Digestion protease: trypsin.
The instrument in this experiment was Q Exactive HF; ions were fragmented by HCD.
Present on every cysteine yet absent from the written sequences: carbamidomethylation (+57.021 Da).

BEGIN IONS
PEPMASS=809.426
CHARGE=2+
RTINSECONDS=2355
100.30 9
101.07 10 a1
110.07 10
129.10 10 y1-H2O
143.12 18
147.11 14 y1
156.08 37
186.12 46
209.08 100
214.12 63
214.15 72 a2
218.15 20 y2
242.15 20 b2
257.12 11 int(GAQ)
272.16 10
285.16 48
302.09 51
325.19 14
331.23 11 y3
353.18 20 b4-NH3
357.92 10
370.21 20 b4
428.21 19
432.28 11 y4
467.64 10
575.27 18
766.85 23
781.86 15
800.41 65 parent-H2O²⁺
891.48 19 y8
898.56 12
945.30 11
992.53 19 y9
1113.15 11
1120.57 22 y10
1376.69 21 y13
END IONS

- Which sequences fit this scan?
  QIGAQQTTTQETIAK
How sure: 0.99

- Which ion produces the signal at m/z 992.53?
  The signal at m/z 992.53 corresponds to y9, namely the last 9 residues (TTTQETIAK), charge 1+.

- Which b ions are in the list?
  b2 and b4.

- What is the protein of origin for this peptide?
  Glutamate ABC transporter substrate-binding protein (BSQ49_08930, A0A3Q8CT92, Liquorilactobacillus hordei), residues 155 to 169.